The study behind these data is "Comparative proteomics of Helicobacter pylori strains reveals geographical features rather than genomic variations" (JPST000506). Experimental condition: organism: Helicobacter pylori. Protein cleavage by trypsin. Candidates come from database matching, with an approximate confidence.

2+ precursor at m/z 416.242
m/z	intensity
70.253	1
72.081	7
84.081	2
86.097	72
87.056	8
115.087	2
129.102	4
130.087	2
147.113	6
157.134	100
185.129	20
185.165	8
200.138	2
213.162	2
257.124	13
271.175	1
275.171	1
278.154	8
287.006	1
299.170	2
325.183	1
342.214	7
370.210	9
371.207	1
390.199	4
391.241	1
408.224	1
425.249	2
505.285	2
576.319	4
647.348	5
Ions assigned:
157.13 → a2
86.10 → immonium L/I
185.13 → b2
257.12 → int AAN
370.21 → int LAAN
87.06 → immonium N
278.15 → y2
147.11 → y1
576.32 → y5
129.10 → y1-H2O
84.08 → immonium K-NH3
299.17 → int ANL
505.29 → y4
130.09 → y1-NH3
391.24 → y3
Shortlist: {"ALAANLMK": 0.99}
PTMs: none
Elemental formula: C36H66N10O10S
Intensity explained: 84%
Bonds covered: 6 of 7
From protein: Fumarate hydratase class II (fumC, O25883)
Residues: 282-289
Organism: Helicobacter pylori